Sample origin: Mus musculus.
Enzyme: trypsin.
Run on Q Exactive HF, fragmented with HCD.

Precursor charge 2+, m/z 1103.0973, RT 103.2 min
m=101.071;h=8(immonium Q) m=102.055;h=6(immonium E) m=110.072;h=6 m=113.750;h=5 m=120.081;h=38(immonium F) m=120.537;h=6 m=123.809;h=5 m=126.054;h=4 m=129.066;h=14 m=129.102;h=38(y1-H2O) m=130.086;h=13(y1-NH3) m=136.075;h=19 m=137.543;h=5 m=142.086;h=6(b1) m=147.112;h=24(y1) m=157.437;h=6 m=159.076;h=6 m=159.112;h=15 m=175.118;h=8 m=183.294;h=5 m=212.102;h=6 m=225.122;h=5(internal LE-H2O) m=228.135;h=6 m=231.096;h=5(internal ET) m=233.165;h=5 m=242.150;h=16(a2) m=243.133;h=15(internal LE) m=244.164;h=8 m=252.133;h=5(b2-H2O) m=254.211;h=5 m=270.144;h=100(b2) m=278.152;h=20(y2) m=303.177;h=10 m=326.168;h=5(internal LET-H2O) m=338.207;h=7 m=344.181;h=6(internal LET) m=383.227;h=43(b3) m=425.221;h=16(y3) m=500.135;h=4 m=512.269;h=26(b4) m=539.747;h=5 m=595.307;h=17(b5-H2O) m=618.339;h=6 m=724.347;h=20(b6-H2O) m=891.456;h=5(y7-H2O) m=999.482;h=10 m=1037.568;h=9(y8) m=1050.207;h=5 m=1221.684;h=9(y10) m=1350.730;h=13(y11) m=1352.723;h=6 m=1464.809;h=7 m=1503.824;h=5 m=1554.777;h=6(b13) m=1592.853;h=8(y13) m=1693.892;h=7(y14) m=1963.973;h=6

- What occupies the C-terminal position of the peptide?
  K (lysine).

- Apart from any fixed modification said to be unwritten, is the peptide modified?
  Yes, namely formylation on the N-terminus.

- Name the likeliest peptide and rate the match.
  [Formyl]-LQLETEIEALKEELLFMK, probability 85%

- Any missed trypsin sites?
  Yes, 1: after K11.

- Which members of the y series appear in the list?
  y1, y2, y3, y8, y10, y11, y13 and y14.

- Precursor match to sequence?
  The calculated m/z is 1103.0898, so the error is +6.8 ppm.